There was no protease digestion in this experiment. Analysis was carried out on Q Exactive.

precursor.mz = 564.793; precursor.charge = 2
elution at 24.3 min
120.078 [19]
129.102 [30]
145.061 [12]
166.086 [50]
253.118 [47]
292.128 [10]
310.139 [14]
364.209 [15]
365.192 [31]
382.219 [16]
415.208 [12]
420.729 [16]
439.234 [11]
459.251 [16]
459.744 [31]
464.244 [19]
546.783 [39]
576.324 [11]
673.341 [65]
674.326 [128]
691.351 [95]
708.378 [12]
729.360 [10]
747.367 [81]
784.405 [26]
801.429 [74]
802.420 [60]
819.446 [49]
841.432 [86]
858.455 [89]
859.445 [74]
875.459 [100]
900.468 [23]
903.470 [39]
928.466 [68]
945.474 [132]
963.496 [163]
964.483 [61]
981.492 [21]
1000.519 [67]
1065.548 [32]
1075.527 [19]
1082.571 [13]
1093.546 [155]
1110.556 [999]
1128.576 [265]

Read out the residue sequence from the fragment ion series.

Converting the precursor at m/z 564.793 (2+) to neutral mass gives 1127.571 Da.

y ladder as read from the C-terminus, with water plus a proton (19.018) as the base:
y1 166.086: +147.068 = F
y2 253.118: +87.032 = S
y3 310.139: +57.021 = G
y ion 747.367: +437.228 = a gap (residues unknown)
y ion 903.470: +156.103 = R
y ion 1000.519: +97.049 = P
Beyond the last y ion, up to the whole peptide (MH+): 128.06 = Q

For the b series, read from the N-terminus and start from a proton (1.007):
b ion 382.219: +381.212 = a gap (residues unknown)
b ion 576.324: +194.105 = a mass that would fit P + P
b ion 691.351: +115.027 = D
b ion 819.446: +128.095 = K
b ion 963.496: +144.050 = a gap, perhaps G + S
Interval from the last b ion to the full peptide (MH+ less H2O): 147.07 = F

What the steps support is QPR[gap 194.105]DKGSF; they leave the rest open.

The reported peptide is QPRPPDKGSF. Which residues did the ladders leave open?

194.105 = PP (calculated 194.106)
The peptide's calculated mass is 1127.572 Da.

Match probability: 0.99
Fragment assignments:
| m/z | ion |
|---|---|
| 1128.576 | precursor |
| 963.496 | b9 |
| 674.326 | b6-17 |
| 691.351 | b6 |
| 858.455 | b8-18 |
| 747.367 | y7 |
| 801.429 | b7-18 |
| 859.445 | b8-17 |
| 1000.519 | y9 |
| 673.341 | b6-18 |
| 802.420 | b7-17 |
| 166.086 | y1 |
| 819.446 | b7 |
| 253.118 | y2 |
| 903.470 | y8 |
| 365.192 | b3-17 |
| 382.219 | b3 |
| 364.209 | b3-18 |
| 310.139 | y3 |
| 576.324 | b5 |
| 729.360 | y7-18 |
| 292.128 | y3-18 |